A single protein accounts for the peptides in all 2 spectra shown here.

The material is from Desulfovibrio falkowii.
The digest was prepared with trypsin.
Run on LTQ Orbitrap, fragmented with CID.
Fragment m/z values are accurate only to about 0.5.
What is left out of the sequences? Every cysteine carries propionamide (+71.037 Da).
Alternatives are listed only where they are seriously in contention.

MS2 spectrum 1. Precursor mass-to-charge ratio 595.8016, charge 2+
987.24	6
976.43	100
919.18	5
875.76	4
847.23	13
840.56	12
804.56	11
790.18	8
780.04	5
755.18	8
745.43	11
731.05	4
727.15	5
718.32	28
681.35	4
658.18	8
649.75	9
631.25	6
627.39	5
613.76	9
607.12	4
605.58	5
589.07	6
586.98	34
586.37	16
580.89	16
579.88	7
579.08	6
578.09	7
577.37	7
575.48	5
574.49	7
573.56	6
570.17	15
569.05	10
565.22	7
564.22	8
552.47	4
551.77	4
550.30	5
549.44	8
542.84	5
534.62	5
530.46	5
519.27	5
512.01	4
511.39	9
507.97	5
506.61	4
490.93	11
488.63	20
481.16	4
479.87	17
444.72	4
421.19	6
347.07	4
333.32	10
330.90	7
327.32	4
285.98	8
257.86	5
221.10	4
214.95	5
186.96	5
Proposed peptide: TLEEGQTVEGK, probability 99%
Fragment matches:
b2	214.95
y3	333.32
y9-18^2+	479.87
y9^2+	488.63
parent-18^2+	586.98
b6	658.18
y7	718.32
b8-18	840.56
y8	847.23
y9	976.43

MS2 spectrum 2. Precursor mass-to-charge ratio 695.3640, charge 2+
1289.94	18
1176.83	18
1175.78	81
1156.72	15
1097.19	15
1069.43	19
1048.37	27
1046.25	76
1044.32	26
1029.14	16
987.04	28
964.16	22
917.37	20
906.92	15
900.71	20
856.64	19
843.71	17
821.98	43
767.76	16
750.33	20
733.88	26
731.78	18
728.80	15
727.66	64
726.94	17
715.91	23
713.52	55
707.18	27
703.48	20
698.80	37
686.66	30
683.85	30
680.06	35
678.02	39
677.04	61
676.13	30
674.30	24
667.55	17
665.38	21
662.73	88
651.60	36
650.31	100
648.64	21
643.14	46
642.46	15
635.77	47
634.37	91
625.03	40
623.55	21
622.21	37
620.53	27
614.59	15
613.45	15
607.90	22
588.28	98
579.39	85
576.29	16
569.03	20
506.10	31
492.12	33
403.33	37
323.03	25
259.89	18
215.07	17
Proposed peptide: TLEEGQTVEGKAK, probability 99%
Fragment matches:
b2	215.07
y4	403.33
y11^2+	588.28
y6-18 or b12-18^2+	613.45
parent-18^2+	686.66
y9	917.37
y11	1175.78
y11 M+1	1176.83

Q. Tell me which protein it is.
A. Small ribosomal subunit protein bS1 (Defa_27700, A0ABQ0ECD6).

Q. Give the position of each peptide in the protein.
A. TLEEGQTVEGK (199-209), TLEEGQTVEGKAK (199-211).

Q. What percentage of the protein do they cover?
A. 13 of 570 residues, which is 2%.